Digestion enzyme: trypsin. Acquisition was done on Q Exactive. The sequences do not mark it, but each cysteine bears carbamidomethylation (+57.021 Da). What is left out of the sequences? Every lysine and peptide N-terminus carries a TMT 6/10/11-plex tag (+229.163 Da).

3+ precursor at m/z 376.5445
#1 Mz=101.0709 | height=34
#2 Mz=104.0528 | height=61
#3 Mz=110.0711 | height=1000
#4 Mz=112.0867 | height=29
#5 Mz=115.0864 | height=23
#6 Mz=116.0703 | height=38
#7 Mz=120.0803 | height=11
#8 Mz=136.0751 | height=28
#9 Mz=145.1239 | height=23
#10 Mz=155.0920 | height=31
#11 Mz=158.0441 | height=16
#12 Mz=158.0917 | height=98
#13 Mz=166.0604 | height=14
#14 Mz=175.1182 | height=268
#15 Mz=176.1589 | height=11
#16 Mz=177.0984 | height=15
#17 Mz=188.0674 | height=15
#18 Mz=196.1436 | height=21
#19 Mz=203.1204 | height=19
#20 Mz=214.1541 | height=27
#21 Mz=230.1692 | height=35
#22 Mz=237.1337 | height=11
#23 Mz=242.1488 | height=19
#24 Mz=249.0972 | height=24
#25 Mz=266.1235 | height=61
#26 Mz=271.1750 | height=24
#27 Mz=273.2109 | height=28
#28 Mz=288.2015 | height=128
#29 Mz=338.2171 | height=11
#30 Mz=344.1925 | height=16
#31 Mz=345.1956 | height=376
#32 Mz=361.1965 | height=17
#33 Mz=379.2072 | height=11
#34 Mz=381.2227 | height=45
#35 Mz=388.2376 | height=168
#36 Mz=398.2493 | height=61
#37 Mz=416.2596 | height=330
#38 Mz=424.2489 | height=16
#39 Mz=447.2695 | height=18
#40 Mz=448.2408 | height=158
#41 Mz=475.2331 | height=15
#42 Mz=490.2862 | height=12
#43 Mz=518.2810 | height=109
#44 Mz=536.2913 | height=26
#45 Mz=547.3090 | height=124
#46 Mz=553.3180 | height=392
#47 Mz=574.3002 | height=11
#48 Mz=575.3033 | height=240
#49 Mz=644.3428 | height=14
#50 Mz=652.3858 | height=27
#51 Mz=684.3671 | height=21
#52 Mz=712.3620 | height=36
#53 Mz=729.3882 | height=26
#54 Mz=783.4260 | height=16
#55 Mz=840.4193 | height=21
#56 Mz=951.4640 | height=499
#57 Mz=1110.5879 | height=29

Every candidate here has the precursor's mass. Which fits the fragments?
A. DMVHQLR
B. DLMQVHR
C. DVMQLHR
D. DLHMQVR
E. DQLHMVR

A, namely DMVHQLR. Ion matches (b and y): 10 for A, 3 for B, 6 for C, 3 for D and 4 for E.

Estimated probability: 99%
Matched peaks: 101.07 is imm. Q; 104.05 is imm. M; 110.07 is imm. H; 112.09 is imm. R-NH3; 158.09 is y1-NH3+; 175.12 is y1+; 214.15 is internal-QL-CO; 230.17 is cleaved tag; 237.13 is internal-VH; 242.15 is internal-QL; 266.12 is internal-HQ; 271.18 is y2-NH3+; 288.20 is y2+; 345.20 is b1+; 379.21 is internal-HQL; 398.25 is y3-H2O+; 416.26 is y3+; 448.24 is a2+; 536.29 is y4-NH3+; 547.31 is a3+; 553.32 is y4+; 575.30 is b3+; 652.39 is y5+; 684.37 is a4+; 712.36 is b4+; 783.43 is y6+; 840.42 is b5+